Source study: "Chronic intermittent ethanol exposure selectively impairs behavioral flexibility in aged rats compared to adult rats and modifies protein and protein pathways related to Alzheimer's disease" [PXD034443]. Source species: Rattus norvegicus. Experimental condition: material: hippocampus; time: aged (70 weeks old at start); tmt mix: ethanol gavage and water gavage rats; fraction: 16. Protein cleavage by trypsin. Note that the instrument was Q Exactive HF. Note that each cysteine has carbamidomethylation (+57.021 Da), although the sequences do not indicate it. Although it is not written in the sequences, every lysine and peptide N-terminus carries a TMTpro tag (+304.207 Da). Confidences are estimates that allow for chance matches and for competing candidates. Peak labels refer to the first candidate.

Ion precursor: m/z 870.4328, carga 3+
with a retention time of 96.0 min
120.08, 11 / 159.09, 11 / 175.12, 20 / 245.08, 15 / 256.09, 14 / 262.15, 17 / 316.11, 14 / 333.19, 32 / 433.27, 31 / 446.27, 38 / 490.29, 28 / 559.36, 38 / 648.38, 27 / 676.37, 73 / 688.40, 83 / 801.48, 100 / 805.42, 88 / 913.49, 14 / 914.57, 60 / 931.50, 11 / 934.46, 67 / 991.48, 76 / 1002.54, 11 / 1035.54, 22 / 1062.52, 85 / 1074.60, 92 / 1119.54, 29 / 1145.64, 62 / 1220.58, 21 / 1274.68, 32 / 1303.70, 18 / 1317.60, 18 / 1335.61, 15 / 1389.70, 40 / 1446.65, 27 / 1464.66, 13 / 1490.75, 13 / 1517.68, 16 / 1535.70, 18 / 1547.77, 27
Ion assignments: 175.12 y1 | 262.15 y2 | 333.19 y3 | 446.27 y4 | 559.36 y5 | 688.40 y6 | 801.48 y7 | 914.57 y8 | 1074.60 y9 | 1145.64 y10 | 1274.68 y11 | 1389.70 y12 | 1490.75 y13 | 1547.77 y14 | 433.27 b1 | 490.29 b2 | 676.37 b3 | 805.42 b4 | 934.46 b5 | 991.48 b6 | 1062.52 b7 | 1119.54 b8 | 1220.58 b9 | 1335.61 b10 | 1464.66 b11 | 1535.70 b12 | 1317.60 b10-H2O | 1446.65 b11-H2O | 1517.68 b12-H2O | 648.38 a3 | 245.08 int. DE | 316.11 int. EEG | 159.09 imm(W)
Peptide candidates:
  QGWEEGAGTDEACLIEILASR, 99%
Calculated mass: 2608.2764 Da | Precursor error: +0.1 ppm | Protein: Annexin (Anxa11, A0ABK0LL21) | Taxon: Rattus norvegicus | Observed mass: 2608.277 Da | Order taken from the database: none